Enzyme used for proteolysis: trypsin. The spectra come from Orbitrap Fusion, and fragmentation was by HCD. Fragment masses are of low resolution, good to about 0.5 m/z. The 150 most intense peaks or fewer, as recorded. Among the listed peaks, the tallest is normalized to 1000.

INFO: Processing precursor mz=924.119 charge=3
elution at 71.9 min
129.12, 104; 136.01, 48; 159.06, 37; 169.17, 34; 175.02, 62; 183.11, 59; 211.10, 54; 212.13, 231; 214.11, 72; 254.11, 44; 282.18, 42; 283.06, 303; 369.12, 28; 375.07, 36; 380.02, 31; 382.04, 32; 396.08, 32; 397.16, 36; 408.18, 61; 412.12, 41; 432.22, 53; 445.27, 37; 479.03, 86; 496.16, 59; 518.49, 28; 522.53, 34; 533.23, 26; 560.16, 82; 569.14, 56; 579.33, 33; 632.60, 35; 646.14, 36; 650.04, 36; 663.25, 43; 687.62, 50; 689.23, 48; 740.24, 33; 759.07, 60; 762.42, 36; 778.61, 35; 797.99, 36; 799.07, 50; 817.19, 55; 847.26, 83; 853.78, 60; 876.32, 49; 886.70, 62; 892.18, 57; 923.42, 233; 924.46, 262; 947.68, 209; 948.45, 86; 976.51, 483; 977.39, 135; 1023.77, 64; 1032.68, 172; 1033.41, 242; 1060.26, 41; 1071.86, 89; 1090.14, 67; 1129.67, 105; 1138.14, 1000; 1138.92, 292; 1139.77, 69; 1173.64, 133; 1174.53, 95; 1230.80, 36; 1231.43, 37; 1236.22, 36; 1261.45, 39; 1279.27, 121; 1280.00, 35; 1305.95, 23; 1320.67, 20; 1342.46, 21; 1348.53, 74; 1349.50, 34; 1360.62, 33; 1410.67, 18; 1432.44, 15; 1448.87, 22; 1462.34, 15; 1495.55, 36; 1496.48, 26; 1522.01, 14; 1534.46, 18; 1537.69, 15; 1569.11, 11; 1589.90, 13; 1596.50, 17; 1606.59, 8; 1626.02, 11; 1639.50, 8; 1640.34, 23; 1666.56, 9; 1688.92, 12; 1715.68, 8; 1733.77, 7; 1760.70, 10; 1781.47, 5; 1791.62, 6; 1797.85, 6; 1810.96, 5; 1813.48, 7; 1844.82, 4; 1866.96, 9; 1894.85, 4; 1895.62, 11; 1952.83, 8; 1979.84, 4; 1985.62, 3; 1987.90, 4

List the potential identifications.
VNPNAPILGPSNTFSEWEEKQGAER (confidence 99%)

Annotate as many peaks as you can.
- y20 2+, 1138.14
- y17 2+, 976.51
- a3, 283.06
- y18 2+ or b19-H2O 2+, 1033.41
- y16 2+, 947.68
- y21 2+, 1173.64
- y23 2+, 1279.27
- b5-NH3, 479.03
- y5, 560.16
- y11, 1348.53
- b2, 214.11
- y1, 175.02
- b4-NH3, 408.18
- b5, 496.16
- y7, 817.19
- y4, 432.22
- y13 2+, 799.07
- b9, 876.32
- y10, 1261.45
- W immonium, 159.06
- y22 2+, 1230.80
- y12, 1495.55
- y3, 375.07
- a4, 397.16
- y11 isotope, 1349.50
- y12 isotope, 1496.48
- y16, 1894.85

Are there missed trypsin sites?
1, namely after K20.